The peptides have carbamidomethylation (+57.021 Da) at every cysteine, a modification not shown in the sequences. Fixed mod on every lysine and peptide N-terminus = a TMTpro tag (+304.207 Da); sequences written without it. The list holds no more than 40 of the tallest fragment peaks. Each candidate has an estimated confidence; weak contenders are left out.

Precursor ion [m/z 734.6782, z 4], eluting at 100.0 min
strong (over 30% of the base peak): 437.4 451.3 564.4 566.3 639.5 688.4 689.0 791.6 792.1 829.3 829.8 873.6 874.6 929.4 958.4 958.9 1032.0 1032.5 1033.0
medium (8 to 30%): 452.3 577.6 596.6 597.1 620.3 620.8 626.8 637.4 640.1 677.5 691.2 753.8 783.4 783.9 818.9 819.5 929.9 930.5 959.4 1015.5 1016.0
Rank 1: IVRDPADVAAFAAEGAGFPVILK
Certainty: highly likely
Mods: only the fixed ones
Chemical formula: C124[13C]14H221N29[15N]4O36
Calculated monoisotopic mass: 2934.6828 Da
Matched intensity: 33%
Source protein: N5-carboxyaminoimidazole ribonucleotide synthase (purK, A0A291Q8W7)
Protein's organism: Streptomyces formicae
Neutral mass: 2934.684 Da
Stretches of unproven order: I1-A16, P19-V20
Peak assignments: 437.4 (y5^2), 451.3 (y1), 452.3 (y1 M+1), 564.4 (y2), 677.5 (y3), 873.6 (y5), 874.6 (y5 M+1), 929.9 (b16^2), 958.9 (b17^2), 1032.5 (b18^2)

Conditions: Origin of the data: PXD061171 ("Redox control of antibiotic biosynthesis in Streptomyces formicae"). Sample species: Streptomyces formicae. Sample conditions: material: whole-cell biomass; medium: SFM agar; time: 5 days growth. Proteins were cut into peptides with trypsin. Note that the data were acquired on Orbitrap Eclipse with CID fragmentation. Fragment masses are of low resolution, good to about 0.5 m/z.